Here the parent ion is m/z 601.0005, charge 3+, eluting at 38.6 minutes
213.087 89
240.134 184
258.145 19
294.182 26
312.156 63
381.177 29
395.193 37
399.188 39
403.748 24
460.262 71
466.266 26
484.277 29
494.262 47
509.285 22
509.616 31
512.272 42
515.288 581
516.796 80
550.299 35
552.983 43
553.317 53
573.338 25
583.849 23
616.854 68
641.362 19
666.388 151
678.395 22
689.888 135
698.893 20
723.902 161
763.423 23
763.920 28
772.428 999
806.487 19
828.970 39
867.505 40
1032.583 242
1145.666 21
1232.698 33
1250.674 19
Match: GSLPDVSLPEKKAGQKF
Estimated probability: 0.99
Molecular formula: C81H133N21O25; Calculated monoisotopic mass: 1799.9781 Da; Error: +0.8 ppm; Matched intensity: 85%; Bonds covered: 12 of 16; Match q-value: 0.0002; From protein: Uncharacterized protein (LOC112272658, A0A2K1IX92); Residues: 262-278; Protein's organism: Physcomitrium patens; Precursor neutral mass: 1799.980 Da; Stretches of unproven order: G1-S2, P9-E10, G14-Q15, K16-F17
Fragment ions: 772.428 y14^2+ | 515.288 y14^3+ | 1032.583 y9 | 240.134 y4^2+ | 723.902 y13^2+ | 666.388 y12^2+ | 213.087 internal PD | 516.796 y9^2+ | 616.854 y11^2+ | 312.156 internal PDV | 553.317 y15^3+ isotope | 552.983 y15^3+ | 512.272 internal PDVSL | 399.188 internal PDVS | 828.970 y15^2+ | 550.299 y5 | 1232.698 y11 | 763.920 y14-17^2+ | 294.182 y2 | 573.338 y10^2+ | 403.748 y7^2+ | 763.423 y14-18^2+ | 678.395 y6 | 1145.666 y10 | 806.487 y7 | 258.145 b3

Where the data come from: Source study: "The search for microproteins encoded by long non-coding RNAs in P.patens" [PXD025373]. The sample analysed here came from Physcomitrium patens. Peptidomic mass spectrometry of the moss Physcomitrella patens was used to validate translation of small open reading frames predicted in long non-coding RNAs. Recorded for this sample: material: gametophore; extract: endogenous peptides. There was no protease digestion in this experiment. The instrument in this experiment was Q Exactive HF; ions were fragmented by HCD.